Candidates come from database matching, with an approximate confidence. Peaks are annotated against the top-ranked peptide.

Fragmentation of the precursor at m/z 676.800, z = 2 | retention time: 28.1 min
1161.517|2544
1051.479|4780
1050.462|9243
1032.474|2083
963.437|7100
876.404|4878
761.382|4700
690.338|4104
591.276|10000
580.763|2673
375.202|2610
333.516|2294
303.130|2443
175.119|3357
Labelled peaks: y1 175.119; y3 375.202; y5 591.276; y6 690.338; y7 761.382; y8 876.404; y9 963.437; y10 1050.462; b3 303.130; y10-H2O 1032.474; y11-NH3 1161.517; y11-H2O(2+) 580.763
Matches: {"SSQSSDAVSEAER": "confident, 99%"}
Modified residues: none | Molecular formula: C51H85N17O26 | Theoretical neutral mass: 1351.5852 Da | Share of listed intensity explained: 89% | Bonds covered: 8 of 12 | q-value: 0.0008 | Source protein: Enoyl-CoA hydratase (RvY_10126-1, A0A1D1VDV8) | Species: Ramazzottius varieornatus | Observed mass: 1351.585 Da | Peptide ends: one end was not made by the enzyme | Order taken from the database: S1-Q3, S9-E10, A11-E12

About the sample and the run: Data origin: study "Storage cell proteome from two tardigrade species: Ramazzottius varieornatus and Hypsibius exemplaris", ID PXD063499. Organisms in this study: Ramazzottius varieornatus and Hypsibius exemplaris. Sample conditions: material: storage cells; treatment: starved 48 h. Digested with trypsin. Which instrument and fragmentation? Orbitrap Exploris 480 and HCD.